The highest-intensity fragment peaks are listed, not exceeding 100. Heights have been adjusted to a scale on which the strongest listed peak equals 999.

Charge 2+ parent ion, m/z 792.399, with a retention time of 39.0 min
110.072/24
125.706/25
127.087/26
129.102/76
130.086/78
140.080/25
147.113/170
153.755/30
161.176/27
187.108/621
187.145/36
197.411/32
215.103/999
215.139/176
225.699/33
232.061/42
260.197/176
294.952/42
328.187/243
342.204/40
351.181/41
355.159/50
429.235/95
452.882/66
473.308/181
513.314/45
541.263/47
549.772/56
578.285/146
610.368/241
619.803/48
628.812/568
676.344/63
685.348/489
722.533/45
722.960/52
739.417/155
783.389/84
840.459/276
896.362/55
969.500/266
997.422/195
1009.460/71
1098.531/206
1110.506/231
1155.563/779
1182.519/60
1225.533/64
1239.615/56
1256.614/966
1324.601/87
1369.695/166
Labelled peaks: 110.072 H immonium, 129.102 y1-H2O, 130.086 y1-NH3, 147.113 y1, 187.108 a2, 187.145 int(IT-CO), 215.103 b2, 215.139 int(IT), 260.197 y2, 328.187 b3, 429.235 b4, 473.308 y4, 541.263 y9-NH3^2, 549.772 y9^2, 578.285 y10^2, 610.368 y5, 619.803 y11-H2O^2, 628.812 y11^2, 676.344 y12-H2O^2, 685.348 y12^2, 783.389 precursor-H2O^2, 840.459 y7, 969.500 y8, 1155.563 y10, 1225.533 b11, 1256.614 y11, 1324.601 b12, 1369.695 y12
Match: DVITGEETEHNVLK
Probability correct: 99%
Intensity explained: 81%
Bond coverage: 11 of 13
Taxon: Homo sapiens
Precursor neutral mass: 1582.783 Da
Stretches of unproven order: D1-V2, T8-E9

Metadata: The sample comes from Homo sapiens. Fragmentation = HCD.